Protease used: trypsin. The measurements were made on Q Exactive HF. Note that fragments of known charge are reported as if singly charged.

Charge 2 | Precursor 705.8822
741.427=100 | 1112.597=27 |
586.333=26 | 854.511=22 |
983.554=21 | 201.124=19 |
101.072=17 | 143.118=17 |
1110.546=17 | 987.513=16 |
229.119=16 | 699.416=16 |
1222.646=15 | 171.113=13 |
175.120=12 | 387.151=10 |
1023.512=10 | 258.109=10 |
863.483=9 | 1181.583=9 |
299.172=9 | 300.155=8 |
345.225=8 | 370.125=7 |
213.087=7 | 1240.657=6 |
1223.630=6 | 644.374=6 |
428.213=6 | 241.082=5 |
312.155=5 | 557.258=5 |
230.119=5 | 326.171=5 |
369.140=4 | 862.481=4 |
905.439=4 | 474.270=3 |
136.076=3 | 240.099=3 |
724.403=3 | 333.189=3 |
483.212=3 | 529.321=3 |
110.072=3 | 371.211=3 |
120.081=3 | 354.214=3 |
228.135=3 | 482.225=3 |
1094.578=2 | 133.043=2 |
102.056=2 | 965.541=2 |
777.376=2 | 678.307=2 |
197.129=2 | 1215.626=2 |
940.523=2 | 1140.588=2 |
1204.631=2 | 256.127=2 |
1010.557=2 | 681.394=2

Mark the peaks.
imm. Q: 101.072
imm. E: 102.056
a2: 143.118
b2: 171.113
y1: 175.120
int. VQ: 228.135
int. QE-18: 240.099
int. QE: 258.109
b3: 299.172
int. GLE: 300.155
y3: 345.225
int. QEE-18: 369.140
int. QEE: 387.151
b4: 428.213
y4: 474.270
b5: 557.258
y6: 644.374
y7-17: 724.403
y7: 741.427
y8: 854.511
y9-18: 965.541
y9: 983.554
y10-18: 1094.578
y10: 1112.597
y11-18: 1222.646
y11-17: 1223.630
y11: 1240.657

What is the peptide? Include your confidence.
1) AVQEELPGLEGIR, 99%

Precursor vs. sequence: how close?
From the calculated m/z, 705.8830, an error of -1.1 ppm follows.

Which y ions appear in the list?
y1, y3, y4, y6, y7, y8, y9, y10 and y11.

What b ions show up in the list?
b2, b3, b4 and b5.

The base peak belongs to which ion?
Peak m/z 741.427 -> y7: the last 7 residues (PGLEGIR), charge 1+.